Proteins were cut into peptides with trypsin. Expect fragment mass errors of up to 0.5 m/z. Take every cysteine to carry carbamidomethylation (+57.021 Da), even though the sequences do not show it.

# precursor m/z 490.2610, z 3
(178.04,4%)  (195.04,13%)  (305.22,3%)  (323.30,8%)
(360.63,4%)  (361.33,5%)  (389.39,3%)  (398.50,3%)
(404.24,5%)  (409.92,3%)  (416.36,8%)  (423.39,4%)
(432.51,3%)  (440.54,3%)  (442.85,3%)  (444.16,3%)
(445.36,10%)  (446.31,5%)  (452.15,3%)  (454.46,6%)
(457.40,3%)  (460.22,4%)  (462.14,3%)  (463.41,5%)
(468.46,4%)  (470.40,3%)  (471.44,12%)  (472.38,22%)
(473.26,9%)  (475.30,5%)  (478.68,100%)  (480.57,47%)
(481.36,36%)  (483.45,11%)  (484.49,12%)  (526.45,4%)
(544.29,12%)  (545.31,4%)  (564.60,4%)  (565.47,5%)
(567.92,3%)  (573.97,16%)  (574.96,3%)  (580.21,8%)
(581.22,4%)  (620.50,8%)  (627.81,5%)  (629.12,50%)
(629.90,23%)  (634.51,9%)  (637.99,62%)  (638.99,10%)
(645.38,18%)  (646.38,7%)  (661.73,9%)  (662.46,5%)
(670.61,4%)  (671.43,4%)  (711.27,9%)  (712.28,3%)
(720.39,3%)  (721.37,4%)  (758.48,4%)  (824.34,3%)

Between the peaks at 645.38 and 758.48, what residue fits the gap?
The observed gap, 113.10, agrees with the residue mass of leucine or isoleucine (L/I), 113.08.

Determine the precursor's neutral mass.
Taking the proton mass 1.00728 off the m/z and then multiplying by 3 gives 1467.761 Da.

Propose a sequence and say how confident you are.
* GHQQEMLTQIRK | 0.99

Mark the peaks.
416.36  y3
544.29  y4
645.38  y5
758.48  y6
445.36  y7^2
573.97  y9^2
637.99  y10^2
471.44  y11^3
195.04  b2
580.21  b5
711.27  b6
824.34  b7
661.73  b11^2
484.49  p-H2O^3
545.31  y4 M+1
581.22  b5 M+1
646.38  y5 M+1
712.28  b6 M+1

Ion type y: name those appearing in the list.
y3, y4, y5, y6, y7, y9, y10 and y11.

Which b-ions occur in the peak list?
b2, b5, b6, b7 and b11.

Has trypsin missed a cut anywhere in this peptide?
Missed sites: 1, after R11.